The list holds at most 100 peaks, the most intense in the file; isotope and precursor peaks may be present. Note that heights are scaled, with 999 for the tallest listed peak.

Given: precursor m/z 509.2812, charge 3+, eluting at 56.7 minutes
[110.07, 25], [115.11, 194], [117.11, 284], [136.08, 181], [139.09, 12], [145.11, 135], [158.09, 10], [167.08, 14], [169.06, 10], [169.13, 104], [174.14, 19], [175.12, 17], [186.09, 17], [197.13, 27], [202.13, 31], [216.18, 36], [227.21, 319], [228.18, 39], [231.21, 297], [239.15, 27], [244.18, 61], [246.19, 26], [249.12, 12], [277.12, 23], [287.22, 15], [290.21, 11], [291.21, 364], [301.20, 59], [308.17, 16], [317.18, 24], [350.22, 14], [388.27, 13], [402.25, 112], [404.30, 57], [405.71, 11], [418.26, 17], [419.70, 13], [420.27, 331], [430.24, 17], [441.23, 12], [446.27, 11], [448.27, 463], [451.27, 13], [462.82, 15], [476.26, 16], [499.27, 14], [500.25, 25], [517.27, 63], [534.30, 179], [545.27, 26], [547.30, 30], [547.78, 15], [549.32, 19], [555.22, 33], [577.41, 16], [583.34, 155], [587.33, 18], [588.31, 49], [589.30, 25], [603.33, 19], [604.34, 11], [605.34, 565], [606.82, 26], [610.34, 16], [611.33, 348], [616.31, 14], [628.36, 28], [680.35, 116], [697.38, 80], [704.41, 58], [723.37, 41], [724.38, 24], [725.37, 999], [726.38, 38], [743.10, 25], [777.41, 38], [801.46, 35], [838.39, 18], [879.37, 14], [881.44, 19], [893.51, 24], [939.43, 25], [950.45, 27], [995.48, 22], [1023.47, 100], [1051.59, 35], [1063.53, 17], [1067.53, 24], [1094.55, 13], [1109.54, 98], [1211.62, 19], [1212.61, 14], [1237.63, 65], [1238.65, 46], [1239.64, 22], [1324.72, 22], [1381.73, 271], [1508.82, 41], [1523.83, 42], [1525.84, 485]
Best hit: [+144.1021]-VGFYNPVANEK[+144.1021] [0.99]
Modified residues: an iTRAQ 4-plex tag on the N-terminus and an iTRAQ 4-plex tag on K11
Molecular formula: C65[13C]6H108N16[15N]2O19
Calculated monoisotopic mass: 1524.8180 Da
Bond coverage: 9 of 10
Peak labels: 291.21: y1 +K[+144.1021] | 534.30: y3 +NE | 605.34: y4 +A | 704.41: y5 +V | 801.46: y6 +P | 244.18: b1 +[+144.1021]-V | 301.20: b2 +G | 448.27: b3 +F | 611.33: b4 +Y | 725.37: b5 +N | 402.25: y2-18 | 517.27: y3-17 | 587.33: y4-18 | 588.31: y4-17 | 216.18: a1 | 420.27: a3 | 583.34: a4 | 697.38: a5 | 158.09: internal AN-28 | 169.13: internal PV-28 | 186.09: internal AN | 197.13: internal PV | 136.08: immonium Y | 145.11: whole tag | 115.11: reporter ion | 117.11: reporter ion | 726.38: b5 M+1

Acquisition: This one is from Neisseria gonorrhoeae. Sample details: material: cells; medium: GC agar; time: 20 h growth; extract: whole-cell lysate, tryptic peptides; itraq channels: reference strain ATCC 49226 (114) and three cephalosporin-resistant clinical isolates (115, 116, 117). Digestion protease: trypsin. The mass spectrometer used for acquisition was Q Exactive.